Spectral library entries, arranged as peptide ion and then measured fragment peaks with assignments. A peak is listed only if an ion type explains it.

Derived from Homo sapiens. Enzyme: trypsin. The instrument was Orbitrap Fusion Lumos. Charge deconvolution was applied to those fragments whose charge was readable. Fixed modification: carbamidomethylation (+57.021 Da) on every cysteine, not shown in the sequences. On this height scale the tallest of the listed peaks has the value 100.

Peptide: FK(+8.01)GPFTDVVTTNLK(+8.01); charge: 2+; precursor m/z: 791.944
120.081 5 immonium F
137.116 28 y1-H2O
155.127 4 y1
284.185 14 b2
341.207 3 b3
483.300 2 y4
584.351 8 y5
621.846 3 y11²⁺
683.421 4 y6
782.491 5 y7
801.398 2 b7
897.514 7 y8
998.559 7 y9
999.542 3 b9
1145.631 3 y10
1242.681 16 y11
1299.705 71 y12
1435.816 16 y13
1582.880 100 p
Certainty: 0.99

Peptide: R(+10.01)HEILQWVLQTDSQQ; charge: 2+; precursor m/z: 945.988
147.077 19 y1
216.098 16 internal SQ
258.108 10 y2-NH3
362.168 13 y3
578.239 17 y5
659.386 11 b5
706.304 14 y6
765.402 11 b12²⁺
787.444 44 b6
973.526 27 b7
1044.599 16 a8
1072.593 100 b8
1185.679 73 b9
1313.736 87 b10
1529.813 24 b12
Certainty: 0.99